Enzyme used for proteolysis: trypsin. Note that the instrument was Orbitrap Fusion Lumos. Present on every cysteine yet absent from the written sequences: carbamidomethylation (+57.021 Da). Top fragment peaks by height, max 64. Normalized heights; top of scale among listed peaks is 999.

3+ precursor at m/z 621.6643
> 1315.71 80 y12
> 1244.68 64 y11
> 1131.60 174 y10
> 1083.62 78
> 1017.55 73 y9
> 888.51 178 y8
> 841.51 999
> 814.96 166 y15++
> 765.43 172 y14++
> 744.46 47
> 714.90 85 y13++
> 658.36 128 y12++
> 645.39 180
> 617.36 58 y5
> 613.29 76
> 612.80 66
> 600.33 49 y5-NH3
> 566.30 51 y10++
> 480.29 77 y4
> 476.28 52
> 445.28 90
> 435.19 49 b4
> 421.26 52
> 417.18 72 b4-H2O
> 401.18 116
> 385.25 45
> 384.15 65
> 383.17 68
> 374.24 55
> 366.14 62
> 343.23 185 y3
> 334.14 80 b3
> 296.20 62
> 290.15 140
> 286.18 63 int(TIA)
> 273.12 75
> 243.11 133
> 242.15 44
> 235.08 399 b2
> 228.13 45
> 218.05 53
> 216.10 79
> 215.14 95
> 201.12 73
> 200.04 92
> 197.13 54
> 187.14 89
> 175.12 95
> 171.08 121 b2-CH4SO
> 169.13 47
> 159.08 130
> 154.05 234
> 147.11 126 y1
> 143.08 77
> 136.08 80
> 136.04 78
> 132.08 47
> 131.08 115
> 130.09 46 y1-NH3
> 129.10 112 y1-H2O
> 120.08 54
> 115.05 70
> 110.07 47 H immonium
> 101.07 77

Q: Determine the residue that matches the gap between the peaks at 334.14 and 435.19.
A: The difference is 101.05, which corresponds to threonine (T), residue mass 101.05.

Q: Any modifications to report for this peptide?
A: Yes, specifically oxidation on M2.

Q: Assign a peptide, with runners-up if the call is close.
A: SM[+15.9949]VTIALNEGTLHHPVK [99%]

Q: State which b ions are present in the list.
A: b2, b3 and b4.

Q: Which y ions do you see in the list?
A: y1, y3, y4, y5, y8, y9, y10, y11, y12, y13, y14 and y15.

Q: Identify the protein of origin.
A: Small ribosomal subunit protein uS5 (rpsE, Q9KP01), residues 71 to 87.